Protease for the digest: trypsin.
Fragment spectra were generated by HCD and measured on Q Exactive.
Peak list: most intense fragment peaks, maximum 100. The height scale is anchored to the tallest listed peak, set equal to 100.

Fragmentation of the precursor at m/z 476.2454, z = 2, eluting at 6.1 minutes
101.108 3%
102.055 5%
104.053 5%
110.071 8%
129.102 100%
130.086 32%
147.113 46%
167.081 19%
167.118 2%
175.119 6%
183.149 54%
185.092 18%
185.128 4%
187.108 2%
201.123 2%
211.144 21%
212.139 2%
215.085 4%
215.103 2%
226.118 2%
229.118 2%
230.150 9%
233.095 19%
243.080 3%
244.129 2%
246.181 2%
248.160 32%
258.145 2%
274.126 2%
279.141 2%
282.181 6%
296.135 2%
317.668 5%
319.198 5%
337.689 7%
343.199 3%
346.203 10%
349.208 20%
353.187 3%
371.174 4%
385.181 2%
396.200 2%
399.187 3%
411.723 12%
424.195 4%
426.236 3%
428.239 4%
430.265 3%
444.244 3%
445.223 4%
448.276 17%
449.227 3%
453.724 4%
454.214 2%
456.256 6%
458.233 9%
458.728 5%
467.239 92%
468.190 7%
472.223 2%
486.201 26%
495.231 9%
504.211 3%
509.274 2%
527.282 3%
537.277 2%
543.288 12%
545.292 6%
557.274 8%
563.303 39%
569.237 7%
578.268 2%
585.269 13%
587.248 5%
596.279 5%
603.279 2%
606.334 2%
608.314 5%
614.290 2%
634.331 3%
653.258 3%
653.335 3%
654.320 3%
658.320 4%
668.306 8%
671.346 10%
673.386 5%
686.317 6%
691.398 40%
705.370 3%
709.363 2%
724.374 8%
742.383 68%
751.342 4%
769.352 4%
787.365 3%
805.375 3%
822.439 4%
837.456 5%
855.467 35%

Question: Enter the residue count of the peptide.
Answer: 8 residues in total.

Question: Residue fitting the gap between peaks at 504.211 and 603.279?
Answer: The spacing of 99.068 matches valine (V), whose residue mass is 99.068.

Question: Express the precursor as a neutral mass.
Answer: 950.476 Da, from (m/z − 1.00728) × 2.

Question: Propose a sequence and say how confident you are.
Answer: EMKDVTTK, probability 99%

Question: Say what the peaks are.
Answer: 147.113: y1 +K, 248.160: y2 +T, 349.208: y3 +T, 448.276: y4 +V, 563.303: y5 +D, 691.398: y6 +K, 346.203: y6++, 822.439: y7 +M, 411.723: y7++, 504.211: b4, 603.279: b5 +V, 805.375: b7 +TT, 129.102: y1-H2O, 130.086: y1-NH3, 230.150: y2-H2O, 430.265: y4-H2O, 545.292: y5-H2O, 673.386: y6-H2O, 337.689: y6-NH3++, 243.080: b2-H2O, 371.174: b3-H2O, 486.201: b4-H2O, 585.269: b5-H2O, 686.317: b6-H2O, 787.365: b7-H2O, 102.055: a1, 233.095: a2, 467.239: precursor-H2O++, 187.108: int. DV-CO, 201.123: int. VT, 215.103: int. DV, 244.129: int. KD, 343.199: int. KDV, 444.244: int. KDVT, 101.108: immonium K, 104.053: immonium M

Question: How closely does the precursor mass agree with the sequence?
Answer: The calculated m/z comes out at 476.2444, for an error of +2.1 ppm.